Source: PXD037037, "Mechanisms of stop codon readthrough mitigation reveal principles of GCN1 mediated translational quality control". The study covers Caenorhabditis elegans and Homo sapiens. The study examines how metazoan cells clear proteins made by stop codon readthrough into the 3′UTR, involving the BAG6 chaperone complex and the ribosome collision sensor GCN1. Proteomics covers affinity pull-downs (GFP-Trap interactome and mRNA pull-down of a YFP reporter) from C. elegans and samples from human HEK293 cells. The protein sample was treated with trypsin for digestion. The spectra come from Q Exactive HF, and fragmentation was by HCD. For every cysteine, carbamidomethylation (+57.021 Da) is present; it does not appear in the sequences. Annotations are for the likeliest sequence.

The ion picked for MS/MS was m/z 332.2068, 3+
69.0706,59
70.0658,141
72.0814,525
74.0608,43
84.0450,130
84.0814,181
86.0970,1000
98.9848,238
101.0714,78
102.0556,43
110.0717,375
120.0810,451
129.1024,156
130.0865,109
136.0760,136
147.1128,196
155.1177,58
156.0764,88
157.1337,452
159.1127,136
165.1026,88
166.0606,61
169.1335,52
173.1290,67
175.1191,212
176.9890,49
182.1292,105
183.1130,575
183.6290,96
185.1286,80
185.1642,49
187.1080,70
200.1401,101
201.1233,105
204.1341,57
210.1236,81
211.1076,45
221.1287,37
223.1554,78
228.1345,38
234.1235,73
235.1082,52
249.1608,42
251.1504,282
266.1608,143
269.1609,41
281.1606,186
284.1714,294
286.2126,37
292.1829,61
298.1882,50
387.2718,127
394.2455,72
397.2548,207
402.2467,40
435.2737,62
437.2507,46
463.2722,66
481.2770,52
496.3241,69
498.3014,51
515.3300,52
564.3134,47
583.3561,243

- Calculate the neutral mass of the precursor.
  It comes to 993.599 Da, via (m/z − 1.00728) × 3.

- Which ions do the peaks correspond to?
  - y1 +K, 147.1128
- y1 2+, 74.0608
- y2 +H, 284.1714
- y3 +L, 397.2548
- y4 +V, 496.3241
- y5 +S, 583.3561
- y5 2+, 292.1829
- b2 +QV, 228.1345
- y1-H2O, 129.1024
- y1-NH3, 130.0865
- y2-H2O, 266.1608
- b2-H2O, 210.1236
- b2-NH3, 211.1076
- b3-H2O, 281.1606
- b4-H2O, 394.2455
- b5-H2O, 481.2770
- a1, 101.0714
- a2, 200.1401
- int(AI-CO), 157.1337
- int(SV-CO), 159.1127
- int(IS-CO), 173.1290
- int(IS-H2O), 183.1130
- int(AI), 185.1286
- int(SV), 187.1080
- int(IS), 201.1233
- int(LH-CO), 223.1554
- int(LH), 251.1504
- int(SVLH), 437.2507
- imm. V, 72.0814
- imm. Q-NH3, 84.0450
- imm. K-NH3, 84.0814
- imm. L/I, 86.0970
- imm. H, 110.0717

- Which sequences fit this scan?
  #1 QVAISVLHK (very strong)

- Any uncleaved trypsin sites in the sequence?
  It has none.

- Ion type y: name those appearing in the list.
  y1, y2, y3, y4 and y5.

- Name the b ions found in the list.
  b2.